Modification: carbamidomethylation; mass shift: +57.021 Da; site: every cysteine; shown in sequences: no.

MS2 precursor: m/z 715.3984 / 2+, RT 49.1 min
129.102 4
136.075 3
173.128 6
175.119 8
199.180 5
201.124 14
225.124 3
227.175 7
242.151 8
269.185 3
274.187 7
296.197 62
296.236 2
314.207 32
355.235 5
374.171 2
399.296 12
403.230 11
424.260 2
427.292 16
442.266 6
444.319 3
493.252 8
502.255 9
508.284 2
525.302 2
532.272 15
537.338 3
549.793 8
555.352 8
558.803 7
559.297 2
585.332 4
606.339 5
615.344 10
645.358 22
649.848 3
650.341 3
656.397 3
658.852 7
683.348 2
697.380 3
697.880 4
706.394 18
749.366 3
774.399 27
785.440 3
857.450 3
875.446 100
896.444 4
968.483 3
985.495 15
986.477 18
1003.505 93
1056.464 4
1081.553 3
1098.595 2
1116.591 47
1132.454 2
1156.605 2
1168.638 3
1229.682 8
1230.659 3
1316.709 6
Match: LSLLQTELEEVR [0.99]
PTMs: none
Bonds covered: 11 of 11
Fragment ions: y1 = 175.12, y2 = 274.19, y3 = 403.23, y4 = 532.27, y5 = 645.36, y6 = 774.40, y7 = 875.45, y8 = 1003.51, y8^2 = 502.26, y9 = 1116.59, y9^2 = 558.80, y10 = 1229.68, y10^2 = 615.34, y11 = 1316.71, y11^2 = 658.85, b2 = 201.12, b3 = 314.21, b4 = 427.29, b5 = 555.35, b6 = 656.40, b7 = 785.44, b10 = 1156.61, y8-H2O = 985.50, y8-NH3 = 986.48, y8-H2O^2 = 493.25, y9-H2O^2 = 549.79, y10-H2O^2 = 606.34, y11-H2O^2 = 649.85, y11-NH3^2 = 650.34, b3-H2O = 296.20, b5-H2O = 537.34, a2 = 173.13, a4 = 399.30, precursor-H2O^2 = 706.39, int LL-CO = 199.18, int LL = 227.18, int LQ = 242.15, int LLQ = 355.24, int SLLQ = 442.27

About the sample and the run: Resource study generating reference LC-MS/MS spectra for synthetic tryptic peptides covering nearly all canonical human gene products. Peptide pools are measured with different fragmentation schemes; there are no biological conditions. The sample: run type: standard. Dissociation method: HCD. Source: synthetic peptides.